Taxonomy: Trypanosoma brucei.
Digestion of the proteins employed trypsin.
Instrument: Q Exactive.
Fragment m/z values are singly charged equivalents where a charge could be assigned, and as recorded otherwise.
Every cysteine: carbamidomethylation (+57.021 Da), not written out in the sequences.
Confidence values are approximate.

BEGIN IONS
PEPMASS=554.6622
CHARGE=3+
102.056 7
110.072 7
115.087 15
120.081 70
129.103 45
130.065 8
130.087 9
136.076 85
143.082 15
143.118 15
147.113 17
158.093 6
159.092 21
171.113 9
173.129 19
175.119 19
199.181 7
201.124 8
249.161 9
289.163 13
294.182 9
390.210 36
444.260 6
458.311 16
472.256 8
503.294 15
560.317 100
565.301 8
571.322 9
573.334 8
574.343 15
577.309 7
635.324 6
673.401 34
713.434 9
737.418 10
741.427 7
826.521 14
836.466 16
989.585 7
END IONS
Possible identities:
- LKLPGFGLYLGLTGGR, probability 0.98
Elemental formula: C79H128N20O19; Precursor error: -1.0 ppm; Protein match: 3-hydroxyisobutyryl-CoA hydrolase (Tb11.01.8200, Q381D8); Neutral mass: 1660.965 Da
Peak identities:
mz,ion
175.119,y1 +R
289.163,y3 +GG
390.210,y4 +T
503.294,y5 +L
560.317,y6 +G
673.401,y7 +L
836.466,y8 +Y
713.434,b7
826.521,b8 +L
989.585,b9 +Y
158.093,y1-NH3
143.118,internal-GL-CO
171.113,internal-GL
472.256,internal-PGFGL
635.324,internal-PGFGLY
120.081,immonium F
136.076,immonium Y